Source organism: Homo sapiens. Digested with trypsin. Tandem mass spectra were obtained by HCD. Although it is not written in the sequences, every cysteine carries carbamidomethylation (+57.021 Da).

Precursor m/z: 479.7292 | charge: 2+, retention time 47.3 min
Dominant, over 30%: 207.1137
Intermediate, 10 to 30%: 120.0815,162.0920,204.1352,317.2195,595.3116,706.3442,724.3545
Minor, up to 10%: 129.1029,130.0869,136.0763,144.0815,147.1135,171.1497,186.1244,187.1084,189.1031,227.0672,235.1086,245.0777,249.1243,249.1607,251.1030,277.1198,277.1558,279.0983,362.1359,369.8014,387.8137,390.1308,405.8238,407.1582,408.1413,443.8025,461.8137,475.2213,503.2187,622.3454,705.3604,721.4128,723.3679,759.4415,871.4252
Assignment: SFQ[Deamidated]DYLGK (0.98)
PTMs: deamidation on Q3
Elemental formula: C44H63N9O15
Calculated mass: 957.4444 Da
Mass error: -0.5 ppm
Share of listed intensity explained: 82%
Cleavages seen: 6 of 7
Source protein: Guanine nucleotide-binding protein-like 1 (GNL1, P36915)
Location: 151-158
Order not fixed by the main ion series: D4-Y5
Fragment ions:
m/z 120.08: immonium F
m/z 129.10: y1-H2O
m/z 130.09: y1-NH3
m/z 136.08: immonium Y
m/z 147.11: y1
m/z 186.12: y2-H2O
m/z 187.11: y2-NH3
m/z 204.14: y2
m/z 207.11: a2
m/z 235.11: b2
m/z 245.08: internal Q[Deamidated]D
m/z 249.12: internal FQ[Deamidated]-CO
m/z 249.16: internal YL-CO
m/z 251.10: internal DY-CO
m/z 277.12: internal FQ[Deamidated]
m/z 277.16: internal YL
m/z 279.10: internal DY
m/z 317.22: y3
m/z 408.14: internal Q[Deamidated]DY
m/z 595.31: y5
m/z 706.34: y6-H2O
m/z 724.35: y6
m/z 871.43: y7